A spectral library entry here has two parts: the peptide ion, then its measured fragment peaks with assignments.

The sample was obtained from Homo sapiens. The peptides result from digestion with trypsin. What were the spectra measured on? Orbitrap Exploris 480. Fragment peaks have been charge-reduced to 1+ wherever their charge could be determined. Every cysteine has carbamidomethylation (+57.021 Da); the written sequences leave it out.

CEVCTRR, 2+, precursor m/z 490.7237
112.09 = 28 imm(R-NH3)
133.04 = 59 a(1)+
175.12 = 83 y(1)+
183.08 = 14
199.05 = 15
199.07 = 25
262.09 = 81 a(2)+
265.96 = 18
279.94 = 14
290.08 = 91 b(2)+
312.92 = 10
389.15 = 22 b(3)+
415.24 = 21 y(3)-NH3+
481.72 = 18 prec-H2O++
575.27 = 80 y(4)-NH3+
592.30 = 16 y(4)+
631.33 = 12
674.34 = 95 y(5)-NH3+
691.37 = 104 y(5)+
803.38 = 29 y(6)-NH3+
806.33 = 28 b(6)+
820.41 = 22 y(6)+
824.34 = 53
889.43 = 49
936.41 = 25
945.40 = 29
963.41 = 78
980.44 = 999 prec+
Estimated confidence: near certain

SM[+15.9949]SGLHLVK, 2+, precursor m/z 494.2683
110.07 = 264 imm(H)
112.05 = 97
112.61 = 66
118.94 = 75
120.08 = 125
126.09 = 341
129.10 = 561 y(1)-H2O+
130.09 = 439 y(1)-NH3+
133.06 = 69
136.04 = 380
136.06 = 193
136.08 = 197
137.05 = 93
141.07 = 90
143.08 = 342
147.11 = 708 y(1)+
154.05 = 654
158.06 = 113
171.08 = 293 b(2)-CH4SO+
173.13 = 102
175.09 = 164
175.12 = 133
178.05 = 105
183.11 = 175
189.09 = 118
200.04 = 145
201.12 = 259
203.07 = 84
210.03 = 402
218.05 = 111
219.08 = 250
232.11 = 161
235.07 = 344 b(2)+
237.09 = 315
240.13 = 198
246.18 = 183 y(2)+
251.15 = 131
276.10 = 241
294.11 = 175 a(3)+
339.68 = 147
350.22 = 81 int(HLV)
355.71 = 67
359.26 = 112 y(3)+
360.68 = 71
363.13 = 93
368.23 = 113 y(7)-H2O++
373.90 = 76
381.14 = 76
395.20 = 272 int(SGLH)
420.78 = 71
462.27 = 222 prec-CH4SO++
475.83 = 90
480.29 = 111
496.33 = 193 y(4)+
508.29 = 344
601.28 = 93 a(6)+
607.36 = 273
629.27 = 112 b(6)+
664.36 = 101
666.43 = 227 y(6)+
735.45 = 100 y(7)-H2O+
753.46 = 999 y(7)+
762.87 = 88
Estimated confidence: near certain

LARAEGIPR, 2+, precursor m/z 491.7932
112.09 = 11 imm(R-NH3)
115.09 = 12
157.13 = 18 a(2)+
175.12 = 28 y(1)+
185.13 = 11 b(2)+
255.15 = 49 y(2)-NH3+
265.96 = 18
272.17 = 19 y(2)+
442.28 = 29 y(4)+
541.31 = 15 b(5)+
571.32 = 15 y(5)+
598.33 = 24 b(6)+
642.36 = 43 y(6)+
683.42 = 52 a(7)+
711.42 = 67 b(7)+
781.43 = 35 y(7)-NH3+
808.47 = 14 b(8)+
826.48 = 14
852.47 = 32 y(8)-NH3+
947.54 = 15
965.55 = 21
982.58 = 999 prec+
Estimated confidence: near certain

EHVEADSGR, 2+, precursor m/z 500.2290
110.07 = 238 imm(H)
112.05 = 123
129.10 = 176
136.08 = 156
155.08 = 278
175.12 = 222 y(1)+
209.14 = 114
211.11 = 125
221.10 = 410
249.10 = 891 b(2)-H2O+
254.15 = 130
267.11 = 527 b(2)+
280.33 = 122
319.17 = 386 y(3)+
348.17 = 143 b(3)-H2O+
366.18 = 138 b(3)+
432.18 = 133
434.68 = 194
435.71 = 211 y(8)++
457.68 = 146
491.22 = 120 prec-H2O++
505.23 = 298 y(5)+
518.69 = 137
537.57 = 124
538.64 = 150
634.28 = 774 y(6)+
733.35 = 999 y(7)+
734.86 = 132
Estimated confidence: near certain